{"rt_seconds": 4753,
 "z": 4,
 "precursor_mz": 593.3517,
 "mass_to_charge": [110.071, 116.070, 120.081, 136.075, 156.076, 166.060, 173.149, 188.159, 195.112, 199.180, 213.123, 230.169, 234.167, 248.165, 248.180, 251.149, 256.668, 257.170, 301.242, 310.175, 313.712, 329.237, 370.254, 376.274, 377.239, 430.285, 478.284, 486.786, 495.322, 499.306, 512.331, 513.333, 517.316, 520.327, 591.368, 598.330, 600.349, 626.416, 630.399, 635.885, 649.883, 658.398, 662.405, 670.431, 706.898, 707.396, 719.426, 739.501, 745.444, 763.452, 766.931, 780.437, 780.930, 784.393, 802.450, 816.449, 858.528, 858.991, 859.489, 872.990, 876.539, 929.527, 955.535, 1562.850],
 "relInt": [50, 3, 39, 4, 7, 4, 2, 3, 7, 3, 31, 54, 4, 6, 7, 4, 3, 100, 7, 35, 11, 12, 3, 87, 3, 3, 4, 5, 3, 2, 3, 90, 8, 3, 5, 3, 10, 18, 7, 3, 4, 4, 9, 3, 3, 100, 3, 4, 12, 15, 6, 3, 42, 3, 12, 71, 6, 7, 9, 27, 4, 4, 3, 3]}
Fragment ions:
y1 +K[TMT6plex]: 376.274
y2 +H: 513.333
y2²⁺: 257.170
y3 +I: 626.416
y3²⁺: 313.712
y4 +L: 739.501
y4²⁺: 370.254
b1 +[TMT6plex]-V: 329.237
b2 +T: 430.285
b3 +S: 517.316
b4 +I: 630.399
b7²⁺ +ADR: 486.786
b9²⁺ +LN: 600.349
b10²⁺ +V: 649.883
b11²⁺ +D: 707.396
b12²⁺ +F: 780.930
b13²⁺ +A: 816.449
b14²⁺ +L: 872.990
b15²⁺ +I: 929.527
y2-H2O: 495.322
b3-H2O: 499.306
b7-NH3: 955.535
a1: 301.242
internal IH: 251.149
imm. H: 110.071
imm. F: 120.081
cleaved tag: 230.169
Candidate: [TMT6plex]-VTSIADRLNVDFALIHK[TMT6plex] 0.99
Modifications: a TMT 6/10/11-plex tag on the N-terminus and a TMT 6/10/11-plex tag on K17
Chemical formula: C102[13C]8H182N26[15N]2O29
Calculated mass: 2369.3837 Da
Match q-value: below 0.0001

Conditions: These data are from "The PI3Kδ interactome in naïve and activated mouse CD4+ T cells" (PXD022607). Taxonomy: Mus musculus. Digest: trypsin. The mass spectrometer used was Q Exactive Plus, with HCD as the fragmentation method.